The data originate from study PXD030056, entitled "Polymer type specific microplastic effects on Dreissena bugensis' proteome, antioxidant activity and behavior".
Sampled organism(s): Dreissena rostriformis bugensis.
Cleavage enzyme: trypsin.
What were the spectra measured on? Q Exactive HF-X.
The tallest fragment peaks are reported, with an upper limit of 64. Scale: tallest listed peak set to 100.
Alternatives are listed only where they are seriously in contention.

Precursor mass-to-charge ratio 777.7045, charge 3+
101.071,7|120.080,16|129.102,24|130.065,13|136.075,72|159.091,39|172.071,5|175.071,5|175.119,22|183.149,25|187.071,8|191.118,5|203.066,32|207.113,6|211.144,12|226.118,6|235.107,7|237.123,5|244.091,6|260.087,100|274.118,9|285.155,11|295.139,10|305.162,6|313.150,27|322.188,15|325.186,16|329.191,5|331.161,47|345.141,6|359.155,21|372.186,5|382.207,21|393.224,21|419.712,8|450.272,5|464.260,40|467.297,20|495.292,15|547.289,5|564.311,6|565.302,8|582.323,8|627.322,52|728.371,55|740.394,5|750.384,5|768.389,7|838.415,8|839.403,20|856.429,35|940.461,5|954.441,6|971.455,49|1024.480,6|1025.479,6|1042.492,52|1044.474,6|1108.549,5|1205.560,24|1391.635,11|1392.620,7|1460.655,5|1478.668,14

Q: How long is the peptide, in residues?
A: Length: 21 residues.

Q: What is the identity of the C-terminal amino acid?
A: R = arginine.

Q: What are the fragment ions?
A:
- y1, 175.119
- y2, 322.188
- y3, 393.224
- y4, 464.260
- y5, 627.322
- y6, 728.371
- y7, 856.429
- y8, 971.455
- y9, 1042.492
- y10, 1205.560
- y11, 1391.635
- y12, 1478.668
- b2, 203.066
- b3, 260.087
- b4, 359.155
- y2-NH3, 305.162
- y7-H2O, 838.415
- y7-NH3, 839.403
- y7-H2O++, 419.712
- y9-H2O, 1024.480
- y12-H2O, 1460.655
- b11-H2O, 1108.549
- a2, 175.071
- a4, 331.161
- internal NG, 172.071
- internal PI-CO, 183.149
- internal AD, 187.071
- internal YA-CO, 207.113
- internal PI, 211.144
- internal YA, 235.107
- internal DQ, 244.091
- internal SW, 274.118
- internal ING, 285.155
- internal PIN, 325.186
- internal DQT, 345.141
- internal NGLS, 372.186
- internal PING, 382.207
- internal PINGL, 495.292
- internal PINGLS, 582.323
- immonium Q, 101.071
- immonium F, 120.080
- immonium Y, 136.075
- immonium W, 159.091
- y9-H2O M+1, 1025.479

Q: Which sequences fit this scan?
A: SDGVPINGLSWYADQTYAAFR (0.99)

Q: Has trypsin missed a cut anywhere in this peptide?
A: It has none.

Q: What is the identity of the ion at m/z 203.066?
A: mz=203.066; ion=b2; description=the first 2 residues (SD), charge 1+

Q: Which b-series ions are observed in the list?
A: b2, b3 and b4.

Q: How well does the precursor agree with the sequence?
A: Against the calculated m/z of 777.7062, the error is -2.2 ppm.